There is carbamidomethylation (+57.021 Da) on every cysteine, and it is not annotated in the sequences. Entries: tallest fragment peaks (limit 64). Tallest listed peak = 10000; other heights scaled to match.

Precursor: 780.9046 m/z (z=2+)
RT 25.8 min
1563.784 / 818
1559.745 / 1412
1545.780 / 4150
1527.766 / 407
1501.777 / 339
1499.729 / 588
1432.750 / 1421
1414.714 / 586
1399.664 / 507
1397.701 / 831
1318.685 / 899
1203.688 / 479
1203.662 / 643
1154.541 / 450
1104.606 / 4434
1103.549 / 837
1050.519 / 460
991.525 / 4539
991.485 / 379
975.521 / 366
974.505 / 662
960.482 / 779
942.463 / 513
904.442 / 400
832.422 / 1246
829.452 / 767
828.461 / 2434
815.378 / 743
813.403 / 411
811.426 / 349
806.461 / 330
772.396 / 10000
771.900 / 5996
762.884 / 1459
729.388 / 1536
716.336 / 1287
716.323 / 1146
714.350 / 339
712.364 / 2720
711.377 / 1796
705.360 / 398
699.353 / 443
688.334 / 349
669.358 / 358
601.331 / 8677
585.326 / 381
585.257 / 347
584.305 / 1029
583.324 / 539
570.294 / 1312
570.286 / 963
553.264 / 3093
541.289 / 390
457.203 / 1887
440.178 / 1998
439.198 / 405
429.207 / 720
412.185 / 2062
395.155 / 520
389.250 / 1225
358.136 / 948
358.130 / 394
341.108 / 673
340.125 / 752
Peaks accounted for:
389.250  y3 +KNK
601.331  y5 +PD
729.388  y6 +Q
828.461  y7 +V
991.525  y8 +Y
1104.606  y9 +L
1203.662  y10 +V
1318.685  y11 +D
1432.750  y12 +N
358.136  b3 +QND
457.203  b4 +V
570.286  b5 +L
832.422  b7 +YV
960.482  b8 +Q
1414.714  b12
583.324  y5-H2O
584.305  y5-NH3
711.377  y6-H2O
712.364  y6-NH3
811.426  y7-NH3
974.505  y8-NH3
340.125  b3-H2O
341.108  b3-NH3
439.198  b4-H2O
440.178  b4-NH3
553.264  b5-NH3
716.323  b6-NH3
815.378  b7-NH3
942.463  b8-H2O
1154.541  b10-H2O
429.207  a4
771.900  precursor-H2O 2+
772.396  precursor-NH3 2+
Shortlist: {"QNDVLYVQPDKNK": 0.99}
Chemical formula: C68H109N19O23; Monoisotopic mass: 1559.7944 Da; Error: +0.2 ppm; Backbone bonds with an ion: 10 of 12; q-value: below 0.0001; Precursor neutral mass: 1559.795 Da

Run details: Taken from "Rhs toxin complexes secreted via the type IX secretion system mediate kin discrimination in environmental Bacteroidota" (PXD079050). The sample was prepared from Chryseobacterium nematophagum. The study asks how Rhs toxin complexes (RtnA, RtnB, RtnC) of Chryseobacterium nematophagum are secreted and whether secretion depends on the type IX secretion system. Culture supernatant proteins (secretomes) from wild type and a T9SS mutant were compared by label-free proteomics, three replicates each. Sample conditions: material: culture supernatant (secreted proteins); genotype: wild type; time: overnight culture; extract: TCA precipitation. Digested with trypsin. Measured on timsTOF HT.